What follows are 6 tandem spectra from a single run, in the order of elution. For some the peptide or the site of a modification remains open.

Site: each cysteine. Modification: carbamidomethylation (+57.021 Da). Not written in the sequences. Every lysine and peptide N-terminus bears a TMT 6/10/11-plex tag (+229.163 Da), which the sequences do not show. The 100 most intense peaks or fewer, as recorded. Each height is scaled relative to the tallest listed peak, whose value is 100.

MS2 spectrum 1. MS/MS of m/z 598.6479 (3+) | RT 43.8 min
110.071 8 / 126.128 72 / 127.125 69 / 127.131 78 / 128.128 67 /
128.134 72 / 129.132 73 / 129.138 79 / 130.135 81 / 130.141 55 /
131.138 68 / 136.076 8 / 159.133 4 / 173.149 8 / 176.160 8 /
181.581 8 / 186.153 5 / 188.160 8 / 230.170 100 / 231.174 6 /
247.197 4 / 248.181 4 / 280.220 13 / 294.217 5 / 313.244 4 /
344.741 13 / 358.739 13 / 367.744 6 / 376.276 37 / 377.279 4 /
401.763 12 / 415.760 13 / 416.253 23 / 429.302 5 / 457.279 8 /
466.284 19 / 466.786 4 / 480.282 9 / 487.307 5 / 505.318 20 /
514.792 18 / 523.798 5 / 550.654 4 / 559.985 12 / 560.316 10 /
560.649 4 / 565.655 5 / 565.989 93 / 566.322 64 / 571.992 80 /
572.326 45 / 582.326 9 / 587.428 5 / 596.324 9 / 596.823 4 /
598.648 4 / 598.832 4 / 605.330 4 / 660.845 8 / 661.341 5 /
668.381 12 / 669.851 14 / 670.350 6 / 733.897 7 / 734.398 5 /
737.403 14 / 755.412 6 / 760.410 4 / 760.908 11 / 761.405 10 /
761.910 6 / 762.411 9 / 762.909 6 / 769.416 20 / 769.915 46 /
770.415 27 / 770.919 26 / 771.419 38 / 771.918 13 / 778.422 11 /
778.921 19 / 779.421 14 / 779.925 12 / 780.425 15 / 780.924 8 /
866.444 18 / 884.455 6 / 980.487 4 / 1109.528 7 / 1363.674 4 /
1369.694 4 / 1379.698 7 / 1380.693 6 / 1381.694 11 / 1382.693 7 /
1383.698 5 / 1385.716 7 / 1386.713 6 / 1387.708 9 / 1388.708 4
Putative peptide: KENES(+79.97)YEK
P(correct): 0.99
Precursor error: +0.1 ppm
Share of listed intensity explained: 61%
Bonds covered: 7 of 7
Residues the ladder does not order: none
Fragment matches: y1 at 376.28, y2 at 505.32, y3 at 668.38, b1 at 587.43, b1^2 at 294.22, b2^2 at 358.74, b3^2 at 415.76, b4^2 at 480.28, y2-H2O at 487.31, y4-H3PO4 at 737.40, y5-H3PO4 at 866.44, y6-H3PO4 at 980.49, b5-NH3 at 1109.53, b5-H3PO4^2 at 514.79, b6-H3PO4^2 at 596.32, b7-H3PO4^2 at 660.85, precursor-H3PO4^3 at 565.99, precursor^3 at 598.65, Y immonium at 136.08, intact tag at 230.17, reporter at 126.13, reporter at 127.13, reporter at 127.13, reporter at 128.13, reporter at 128.13, reporter at 129.13, reporter at 129.14, reporter at 130.14, reporter at 130.14, reporter at 131.14, intact tag 13C at 231.17, y1 13C at 377.28, precursor-H3PO4^3 13C at 566.32, b6-H3PO4^2 13C at 596.82, b7-H3PO4^2 13C at 661.34

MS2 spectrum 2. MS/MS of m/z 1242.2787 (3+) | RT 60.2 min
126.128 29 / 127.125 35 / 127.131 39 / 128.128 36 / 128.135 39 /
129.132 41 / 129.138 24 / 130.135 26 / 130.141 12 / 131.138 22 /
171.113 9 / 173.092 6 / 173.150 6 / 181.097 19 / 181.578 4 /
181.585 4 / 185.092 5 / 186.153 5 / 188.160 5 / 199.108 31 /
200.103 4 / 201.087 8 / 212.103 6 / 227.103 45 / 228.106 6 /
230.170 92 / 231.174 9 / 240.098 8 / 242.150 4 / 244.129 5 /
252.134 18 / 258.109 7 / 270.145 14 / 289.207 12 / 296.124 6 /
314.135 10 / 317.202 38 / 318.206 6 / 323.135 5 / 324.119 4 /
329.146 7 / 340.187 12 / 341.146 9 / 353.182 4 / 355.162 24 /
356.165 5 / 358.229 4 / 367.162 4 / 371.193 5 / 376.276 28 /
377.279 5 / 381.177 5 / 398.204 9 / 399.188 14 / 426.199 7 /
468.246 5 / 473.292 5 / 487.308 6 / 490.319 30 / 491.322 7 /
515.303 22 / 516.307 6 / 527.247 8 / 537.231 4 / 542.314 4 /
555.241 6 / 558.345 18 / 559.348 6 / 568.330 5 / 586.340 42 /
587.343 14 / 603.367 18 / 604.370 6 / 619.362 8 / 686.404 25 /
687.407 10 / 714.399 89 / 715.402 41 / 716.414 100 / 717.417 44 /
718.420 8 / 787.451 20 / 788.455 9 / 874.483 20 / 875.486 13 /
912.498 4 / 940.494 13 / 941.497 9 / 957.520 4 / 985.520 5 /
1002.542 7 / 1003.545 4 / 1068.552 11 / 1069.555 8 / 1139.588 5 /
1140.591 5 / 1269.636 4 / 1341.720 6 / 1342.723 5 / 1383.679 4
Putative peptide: SPTAQPEQAENSAPTAEQTESPELQSAPENK
P(correct): 0.99
Precursor error: +0.7 ppm
Share of listed intensity explained: 94%
Bonds covered: 15 of 30
Residues the ladder does not order: P2-T3, P6-E7, E10-S21, P22-L24
Fragment matches: y1 at 376.28, y2 at 490.32, y3 at 619.36, y4 at 716.41, y5 at 787.45, y6 at 874.48, y7 at 1002.54, y10 at 1341.72, b1 at 317.20, b3 at 515.30, b4 at 586.34, b5 at 714.40, b7 at 940.49, b8 at 1068.55, b9 at 1139.59, y2-NH3 at 473.29, y7-NH3 at 985.52, b4-H2O at 568.33, a1 at 289.21, a3 at 487.31, a4 at 558.35, a5 at 686.40, a7 at 912.50, internal PT-CO at 171.11, internal TA at 173.09, internal PT-H2O at 181.10, internal SP at 185.09, internal PT at 199.11, internal AQ at 200.10, internal AE at 201.09, internal PE at 227.10, internal EQ-H2O at 240.10, internal LQ at 242.15, internal PTA-H2O at 252.13, internal EQ at 258.11, internal PTA at 270.15, internal ESP-H2O at 296.12, internal ESP at 314.14, internal PEN-H2O at 323.14, internal EQA at 329.15, internal PEL at 340.19, internal PEN at 341.15, internal ELQ-H2O at 353.18, internal QPE at 355.16, internal ELQ at 371.19, internal PTAQ at 398.20, internal PTAE at 399.19, internal AQPE at 426.20, internal PELQ at 468.25, internal PTAEQ at 527.25, internal PEQAE at 555.24, intact tag at 230.17, reporter at 126.13, reporter at 127.13, reporter at 127.13, reporter at 128.13, reporter at 128.14, reporter at 129.13, reporter at 129.14, reporter at 130.14, reporter at 130.14, reporter at 131.14, internal PE 13C at 228.11, intact tag 13C at 231.17, b1 13C at 318.21, internal QPE 13C at 356.17, y1 13C at 377.28, y2 13C at 491.32, b3 13C at 516.31, a4 13C at 559.35, b4 13C at 587.34, a5 13C at 687.41, b5 13C at 715.40, y4 13C at 717.42, y4 13C2 at 718.42, y5 13C at 788.46, y6 13C at 875.49, b7 13C at 941.50, y7 13C at 1003.55, b8 13C at 1069.56, b9 13C at 1140.59, y10 13C at 1342.72

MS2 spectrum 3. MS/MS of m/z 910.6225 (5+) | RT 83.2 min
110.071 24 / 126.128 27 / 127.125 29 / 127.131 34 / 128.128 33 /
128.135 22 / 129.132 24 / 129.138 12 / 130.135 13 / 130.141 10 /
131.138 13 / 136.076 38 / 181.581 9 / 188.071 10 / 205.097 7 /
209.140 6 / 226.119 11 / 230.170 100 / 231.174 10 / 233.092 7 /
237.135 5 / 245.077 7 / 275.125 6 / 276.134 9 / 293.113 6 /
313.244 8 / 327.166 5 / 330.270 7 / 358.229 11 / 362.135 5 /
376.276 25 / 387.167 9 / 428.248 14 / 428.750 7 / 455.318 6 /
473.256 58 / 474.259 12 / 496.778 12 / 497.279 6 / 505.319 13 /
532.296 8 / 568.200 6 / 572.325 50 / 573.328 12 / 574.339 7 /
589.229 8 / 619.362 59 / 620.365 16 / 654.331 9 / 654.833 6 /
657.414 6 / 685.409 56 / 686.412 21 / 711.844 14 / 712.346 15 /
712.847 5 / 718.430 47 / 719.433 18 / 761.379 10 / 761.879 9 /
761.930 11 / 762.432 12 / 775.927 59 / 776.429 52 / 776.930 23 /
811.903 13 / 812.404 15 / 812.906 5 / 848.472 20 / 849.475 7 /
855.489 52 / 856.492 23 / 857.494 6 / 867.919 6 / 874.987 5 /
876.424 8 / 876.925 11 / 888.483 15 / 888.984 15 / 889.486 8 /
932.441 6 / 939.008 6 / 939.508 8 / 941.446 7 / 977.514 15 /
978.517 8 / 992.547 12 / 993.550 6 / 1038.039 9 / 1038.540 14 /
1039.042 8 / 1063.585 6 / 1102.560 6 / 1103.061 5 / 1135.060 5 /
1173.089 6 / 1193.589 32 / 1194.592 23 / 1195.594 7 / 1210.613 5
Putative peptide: QDVLYETDKPQTM(+15.99)DEAS(+79.97)YEETVDEDAHHVNEK
P(correct): 0.55
Other contenders: QDVLYETDKPQTM(+15.99)DEASY(+79.97)EETVDEDAHHVNEK (confidence 0.35); QDVLYETDKPQTM(+15.99)DEASYEET(+79.97)VDEDAHHVNEK (confidence 0.05)
Fragment matches for the leading candidate: y1 at 376.28, y2 at 505.32, y3 at 619.36, y4 at 718.43, y5 at 855.49, y5^2 at 428.25, y6 at 992.55, y6^2 at 496.78, y7 at 1063.59, y7^2 at 532.30, y9^2 at 654.33, y10^2 at 711.84, y11^2 at 761.38, y12^2 at 811.90, y13^2 at 876.42, b1 at 358.23, b2 at 473.26, b3 at 572.33, b4 at 685.41, b5 at 848.47, b6 at 977.51, b8 at 1193.59, b9^2 at 775.93, b11^2 at 888.48, b12^2 at 939.01, y13-NH3^2 at 867.92, y14-NH3^2 at 932.44, a4 at 657.41, internal HV-CO at 209.14, internal PQ at 226.12, internal HV at 237.14, internal DE at 245.08, internal HH at 275.13, internal YE at 293.11, internal PQT at 327.17, internal KP at 455.32, internal TDK at 574.34, internal PQTM(+15.99)D at 589.23, H immonium at 110.07, Y immonium at 136.08, intact tag at 230.17, reporter at 126.13, reporter at 127.13, reporter at 127.13, reporter at 128.13, reporter at 128.14, reporter at 129.13, reporter at 129.14, reporter at 130.14, reporter at 130.14, reporter at 131.14, intact tag 13C at 231.17, y5^2 13C at 428.75, b2 13C at 474.26, y6^2 13C at 497.28, b3 13C at 573.33, y3 13C at 620.37, y9^2 13C at 654.83, b4 13C at 686.41, y10^2 13C at 712.35, y10^2 13C2 at 712.85, y4 13C at 719.43, y11^2 13C at 761.88, b9^2 13C at 776.43, b9^2 13C2 at 776.93, y12^2 13C at 812.40, y12^2 13C2 at 812.91, b5 13C at 849.48, y5 13C at 856.49, y5 13C2 at 857.49, y13^2 13C at 876.93, b11^2 13C at 888.98, b11^2 13C2 at 889.49, b12^2 13C at 939.51, b6 13C at 978.52, y6 13C at 993.55, b8 13C at 1194.59, b8 13C2 at 1195.59

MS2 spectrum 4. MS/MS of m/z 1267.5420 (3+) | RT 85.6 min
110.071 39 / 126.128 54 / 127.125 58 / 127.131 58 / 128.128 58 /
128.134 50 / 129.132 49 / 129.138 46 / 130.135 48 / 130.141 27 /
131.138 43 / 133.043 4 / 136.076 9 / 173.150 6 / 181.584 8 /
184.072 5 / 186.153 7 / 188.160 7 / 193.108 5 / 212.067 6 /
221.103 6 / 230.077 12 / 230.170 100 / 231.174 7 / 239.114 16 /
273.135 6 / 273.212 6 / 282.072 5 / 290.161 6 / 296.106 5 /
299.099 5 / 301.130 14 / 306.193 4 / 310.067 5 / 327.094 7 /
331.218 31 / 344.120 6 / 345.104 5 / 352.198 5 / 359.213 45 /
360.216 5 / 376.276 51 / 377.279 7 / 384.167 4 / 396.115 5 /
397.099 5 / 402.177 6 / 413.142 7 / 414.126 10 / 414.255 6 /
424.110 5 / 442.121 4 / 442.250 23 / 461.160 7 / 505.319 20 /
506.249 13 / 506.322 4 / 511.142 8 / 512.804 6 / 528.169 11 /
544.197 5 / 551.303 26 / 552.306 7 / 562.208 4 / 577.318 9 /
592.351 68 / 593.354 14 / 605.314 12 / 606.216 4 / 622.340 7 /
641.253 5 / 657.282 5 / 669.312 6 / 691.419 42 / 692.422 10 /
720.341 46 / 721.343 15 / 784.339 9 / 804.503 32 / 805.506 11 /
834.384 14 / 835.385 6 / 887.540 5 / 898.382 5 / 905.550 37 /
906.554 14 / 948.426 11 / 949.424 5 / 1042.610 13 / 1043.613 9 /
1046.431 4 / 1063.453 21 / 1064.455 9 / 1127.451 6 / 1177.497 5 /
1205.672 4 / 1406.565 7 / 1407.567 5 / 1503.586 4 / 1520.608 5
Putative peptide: EM(+15.99)YDNNDNNDNINS(+79.97)NDDICYHTLVSEK
P(correct): 0.99
Precursor error: +0.6 ppm
Share of listed intensity explained: 86%
Bonds covered: 14 of 26
Residues the ladder does not order: N6-D7, N8-C19
Fragment matches: y1 at 376.28, y2 at 505.32, y3 at 592.35, y4 at 691.42, y5 at 804.50, y6 at 905.55, y7 at 1042.61, y8 at 1205.67, b1 at 359.21, b2 at 506.25, b3 at 669.31, b4 at 784.34, b5 at 898.38, b7 at 1127.45, y6-H2O at 887.54, y7-H2O^2 at 512.80, b2-CH4SO at 442.25, b3-CH4SO at 605.31, b4-CH4SO at 720.34, b5-CH4SO at 834.38, b6-CH4SO at 948.43, b7-CH4SO at 1063.45, b8-CH4SO at 1177.50, b10-CH4SO at 1406.57, b11-CH4SO at 1520.61, a1 at 331.22, internal HT-H2O at 221.10, internal DN at 230.08, internal HT at 239.11, internal YH-CO at 273.14, internal YH at 301.13, internal DNN at 344.12, internal NDD at 345.10, internal HTL at 352.20, internal YHT-H2O at 384.17, internal YHT at 402.18, internal CYH at 461.16, internal CYHT at 562.21, H immonium at 110.07, C(cam) immonium at 133.04, Y immonium at 136.08, intact tag at 230.17, reporter at 126.13, reporter at 127.13, reporter at 127.13, reporter at 128.13, reporter at 128.13, reporter at 129.13, reporter at 129.14, reporter at 130.14, reporter at 130.14, reporter at 131.14, intact tag 13C at 231.17, b1 13C at 360.22, y1 13C at 377.28, y2 13C at 506.32, y3 13C at 593.35, y4 13C at 692.42, b4-CH4SO 13C at 721.34, y5 13C at 805.51, b5-CH4SO 13C at 835.39, y6 13C at 906.55, b6-CH4SO 13C at 949.42, y7 13C at 1043.61, b7-CH4SO 13C at 1064.46, b10-CH4SO 13C at 1407.57

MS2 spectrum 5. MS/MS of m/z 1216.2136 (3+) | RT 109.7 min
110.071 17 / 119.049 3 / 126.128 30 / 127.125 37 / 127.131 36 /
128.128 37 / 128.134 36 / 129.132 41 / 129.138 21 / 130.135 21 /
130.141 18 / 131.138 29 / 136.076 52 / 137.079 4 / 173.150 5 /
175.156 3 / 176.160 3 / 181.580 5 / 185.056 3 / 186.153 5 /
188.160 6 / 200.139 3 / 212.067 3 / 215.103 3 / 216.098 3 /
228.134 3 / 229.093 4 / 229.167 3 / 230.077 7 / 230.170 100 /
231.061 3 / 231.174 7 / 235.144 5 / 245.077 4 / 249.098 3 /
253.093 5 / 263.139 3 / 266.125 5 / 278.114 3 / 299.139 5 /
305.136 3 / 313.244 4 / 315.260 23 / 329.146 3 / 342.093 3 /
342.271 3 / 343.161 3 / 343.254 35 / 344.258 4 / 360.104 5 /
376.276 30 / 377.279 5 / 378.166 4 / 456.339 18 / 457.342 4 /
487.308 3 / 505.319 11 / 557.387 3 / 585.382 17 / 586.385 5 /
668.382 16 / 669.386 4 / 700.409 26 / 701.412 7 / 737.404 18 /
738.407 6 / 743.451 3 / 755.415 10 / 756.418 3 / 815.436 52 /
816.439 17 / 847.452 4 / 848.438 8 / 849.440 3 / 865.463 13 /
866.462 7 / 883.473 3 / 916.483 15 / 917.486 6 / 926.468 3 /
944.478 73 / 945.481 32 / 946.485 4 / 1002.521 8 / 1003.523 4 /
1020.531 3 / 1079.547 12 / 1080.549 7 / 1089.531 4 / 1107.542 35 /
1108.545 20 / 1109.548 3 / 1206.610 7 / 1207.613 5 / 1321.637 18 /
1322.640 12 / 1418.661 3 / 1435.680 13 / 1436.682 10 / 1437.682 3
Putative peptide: ILEDDEYVDNIYYNNTNNDHQS(+79.97)YEK
P(correct): 0.35
Other contenders: ILEDDEYVDNIY(+79.97)YNNTNNDHQSYEK (confidence 0.25); ILEDDEYVDNIYY(+79.97)NNTNNDHQSYEK (confidence 0.20); ILEDDEYVDNIYYNNT(+79.97)NNDHQSYEK (confidence 0.20)
Fragment matches for the leading candidate: y1 at 376.28, y2 at 505.32, y3 at 668.38, b1 at 343.25, b2 at 456.34, b3 at 585.38, b4 at 700.41, b5 at 815.44, b6 at 944.48, b7 at 1107.54, b8 at 1206.61, b9 at 1321.64, b10 at 1435.68, y2-H2O at 487.31, y4-H3PO4 at 737.40, y5-H3PO4 at 865.46, y6-H3PO4 at 1002.52, b6-H2O at 926.47, b7-H2O at 1089.53, b10-NH3 at 1418.66, a1 at 315.26, a3 at 557.39, a6 at 916.48, a7 at 1079.55, internal NI-CO at 200.14, internal VD at 215.10, internal NT at 216.10, internal NI at 228.13, internal NN at 229.09, internal DN at 230.08, internal DD at 231.06, internal YV-CO at 235.14, internal ED at 245.08, internal DH at 253.09, internal YV at 263.14, internal HQ at 266.13, internal YN at 278.11, internal VDN at 329.15, internal EDD-H2O at 342.09, internal DNI at 343.16, internal EDD at 360.10, internal YVD at 378.17, H immonium at 110.07, Y immonium at 136.08, intact tag at 230.17, reporter at 126.13, reporter at 127.13, reporter at 127.13, reporter at 128.13, reporter at 128.13, reporter at 129.13, reporter at 129.14, reporter at 130.14, reporter at 130.14, reporter at 131.14, Y immonium 13C at 137.08, intact tag 13C at 231.17, b1 13C at 344.26, y1 13C at 377.28, b2 13C at 457.34, b3 13C at 586.39, y3 13C at 669.39, b4 13C at 701.41, y4-H3PO4 13C at 738.41, b5 13C at 816.44, y5-H3PO4 13C at 866.46, a6 13C at 917.49, b6 13C at 945.48, b6 13C2 at 946.49, y6-H3PO4 13C at 1003.52, a7 13C at 1080.55, b7 13C at 1108.55, b7 13C2 at 1109.55, b8 13C at 1207.61, b9 13C at 1322.64, b10 13C at 1436.68, b10 13C2 at 1437.68

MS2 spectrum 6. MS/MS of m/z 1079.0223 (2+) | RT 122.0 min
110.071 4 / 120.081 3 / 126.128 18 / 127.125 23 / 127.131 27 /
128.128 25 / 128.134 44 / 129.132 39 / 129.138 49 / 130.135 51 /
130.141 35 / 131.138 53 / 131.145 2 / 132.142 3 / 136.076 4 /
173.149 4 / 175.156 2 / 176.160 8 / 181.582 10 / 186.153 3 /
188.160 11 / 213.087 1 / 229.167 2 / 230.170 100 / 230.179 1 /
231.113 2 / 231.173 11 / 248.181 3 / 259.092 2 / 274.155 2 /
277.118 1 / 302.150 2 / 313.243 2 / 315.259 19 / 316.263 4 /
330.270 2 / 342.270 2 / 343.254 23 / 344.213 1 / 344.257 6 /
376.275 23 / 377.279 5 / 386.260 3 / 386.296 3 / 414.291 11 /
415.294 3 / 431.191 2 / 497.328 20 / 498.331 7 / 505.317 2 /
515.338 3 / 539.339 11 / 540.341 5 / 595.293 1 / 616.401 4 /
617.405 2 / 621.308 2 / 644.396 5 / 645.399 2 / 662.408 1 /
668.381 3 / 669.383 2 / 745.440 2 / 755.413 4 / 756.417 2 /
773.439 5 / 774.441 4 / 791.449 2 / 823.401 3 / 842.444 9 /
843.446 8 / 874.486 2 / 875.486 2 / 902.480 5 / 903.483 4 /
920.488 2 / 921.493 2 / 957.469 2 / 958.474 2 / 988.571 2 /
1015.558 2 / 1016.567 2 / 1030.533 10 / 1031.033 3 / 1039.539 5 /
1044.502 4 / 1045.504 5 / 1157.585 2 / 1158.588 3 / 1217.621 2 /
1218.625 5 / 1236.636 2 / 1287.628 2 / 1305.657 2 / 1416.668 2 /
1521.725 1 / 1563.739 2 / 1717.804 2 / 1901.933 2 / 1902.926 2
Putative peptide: IAT(+79.97)FEELSDSSEYK
P(correct): 0.98
Precursor error: -1.5 ppm
Share of listed intensity explained: 83%
Bonds covered: 10 of 13
Residues the ladder does not order: T3-E6
Fragment matches: y1 at 376.28, y2 at 539.34, y3 at 668.38, y4 at 755.41, y5 at 842.44, y6 at 957.47, y7 at 1044.50, y8 at 1157.59, b1 at 343.25, b2 at 414.29, b3-H3PO4 at 497.33, b4-H3PO4 at 644.40, b5-H3PO4 at 773.44, b6-H3PO4 at 902.48, b7-H3PO4 at 1015.56, b9-H3PO4 at 1217.62, a1 at 315.26, a2 at 386.30, internal EE at 259.09, internal FE at 277.12, F immonium at 120.08, Y immonium at 136.08, intact tag at 230.17, reporter at 126.13, reporter at 127.13, reporter at 127.13, reporter at 128.13, reporter at 128.13, reporter at 129.13, reporter at 129.14, reporter at 130.14, reporter at 130.14, reporter at 131.14, reporter at 131.15, reporter 13C at 132.14, intact tag 13C at 231.17, a1 13C at 316.26, b1 13C at 344.26, y1 13C at 377.28, b2 13C at 415.29, b3-H3PO4 13C at 498.33, y2 13C at 540.34, b4-H3PO4 13C at 645.40, y3 13C at 669.38, y4 13C at 756.42, b5-H3PO4 13C at 774.44, y5 13C at 843.45, b6-H3PO4 13C at 903.48, y6 13C at 958.47, y8 13C at 1158.59

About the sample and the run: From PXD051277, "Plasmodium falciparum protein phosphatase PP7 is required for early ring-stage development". Sample: Plasmodium falciparum 3D7. enzyme=trypsin. The mass spectrometer used was Orbitrap Eclipse, with HCD as the fragmentation method.